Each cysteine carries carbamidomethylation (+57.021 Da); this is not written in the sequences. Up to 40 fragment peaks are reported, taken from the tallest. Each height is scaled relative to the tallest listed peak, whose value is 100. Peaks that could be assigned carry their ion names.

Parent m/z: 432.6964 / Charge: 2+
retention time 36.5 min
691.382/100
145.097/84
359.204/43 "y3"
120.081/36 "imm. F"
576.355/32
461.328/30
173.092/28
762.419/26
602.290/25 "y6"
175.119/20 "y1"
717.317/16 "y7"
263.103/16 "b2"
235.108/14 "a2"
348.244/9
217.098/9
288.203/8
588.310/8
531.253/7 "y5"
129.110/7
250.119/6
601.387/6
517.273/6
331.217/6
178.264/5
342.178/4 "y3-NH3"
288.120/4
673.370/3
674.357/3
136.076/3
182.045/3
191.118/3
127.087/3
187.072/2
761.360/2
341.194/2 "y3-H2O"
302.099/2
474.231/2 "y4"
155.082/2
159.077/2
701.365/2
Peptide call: FDAGDPSR [99%]
Mods: none
Elemental formula: C36H53N11O14
Mass error: +1.0 ppm
Bonds covered: 6 of 7
Organism: Rhizobium etli
Neutral mass: 863.378 Da
Stretches of unproven order: P6-S7

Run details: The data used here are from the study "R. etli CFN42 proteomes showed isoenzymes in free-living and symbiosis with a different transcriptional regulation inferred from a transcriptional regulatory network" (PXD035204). Source species: Rhizobium etli CFN 42. Recorded for this sample: strain: CFN42; material: free-living cells; setting: free-living culture; time: 6 h growth; medium: minimal medium with ammonium chloride and succinate. The proteins had been digested by trypsin. Mass spectrometer: LTQ. Fragmentation method: HCD.